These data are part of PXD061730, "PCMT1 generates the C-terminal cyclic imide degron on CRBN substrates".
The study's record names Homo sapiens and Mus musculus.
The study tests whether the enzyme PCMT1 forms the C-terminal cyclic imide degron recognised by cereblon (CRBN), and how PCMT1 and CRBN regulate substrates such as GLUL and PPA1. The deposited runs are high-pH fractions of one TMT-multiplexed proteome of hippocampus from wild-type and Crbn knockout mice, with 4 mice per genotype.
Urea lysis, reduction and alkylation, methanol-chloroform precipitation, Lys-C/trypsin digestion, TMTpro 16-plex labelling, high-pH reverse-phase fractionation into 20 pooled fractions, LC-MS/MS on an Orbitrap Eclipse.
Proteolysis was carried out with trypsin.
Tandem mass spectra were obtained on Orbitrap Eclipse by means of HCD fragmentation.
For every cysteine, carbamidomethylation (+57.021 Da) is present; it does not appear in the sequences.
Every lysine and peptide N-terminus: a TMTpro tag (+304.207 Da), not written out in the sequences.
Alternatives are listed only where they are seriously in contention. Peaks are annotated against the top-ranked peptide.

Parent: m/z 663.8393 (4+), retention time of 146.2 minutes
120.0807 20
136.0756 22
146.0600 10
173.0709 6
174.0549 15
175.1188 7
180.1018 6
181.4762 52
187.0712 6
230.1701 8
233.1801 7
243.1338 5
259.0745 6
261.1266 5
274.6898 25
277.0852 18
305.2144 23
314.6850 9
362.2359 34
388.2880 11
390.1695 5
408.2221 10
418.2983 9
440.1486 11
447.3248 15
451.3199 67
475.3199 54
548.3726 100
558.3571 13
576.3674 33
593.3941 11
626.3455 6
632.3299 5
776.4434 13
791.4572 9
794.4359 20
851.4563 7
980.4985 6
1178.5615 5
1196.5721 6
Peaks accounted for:
y1 +K: 451.3199
y2 +P: 548.3726
y2++: 274.6898
y4 +EN: 791.4572
b1 +G: 362.2359
b2 +I: 475.3199
b3 +T: 576.3674
b4 +W(diox): 794.4359
b5 +G: 851.4563
b6 +E: 980.4985
b8 +DT: 1196.5721
b3-H2O: 558.3571
b8-H2O: 1178.5615
a2: 447.3248
internal GE: 187.0712
internal LE: 243.1338
internal M(ox)E-H2O: 259.0745
internal LM(ox): 261.1266
internal M(ox)E: 277.0852
internal LM(ox)E: 390.1695
internal M(ox)EY: 440.1486
imm Y: 136.0756
whole tag: 305.2144
Candidate: GITW(diox)GEDTLM(ox)EYLENPK (0.90)
Chemical formula: C105[13C]14H184N22[15N]4O39S | Calculated monoisotopic mass: 2651.3286 Da | Precursor error: -0.2 ppm | Explained intensity: 71% | Bonds covered: 10 of 16 | Protein: Cytochrome c, somatic (Cycs, P62897) | Neutral mass: 2651.328 Da | Residues whose order the peaks leave open: D7-T8, L9-L13, E14-N15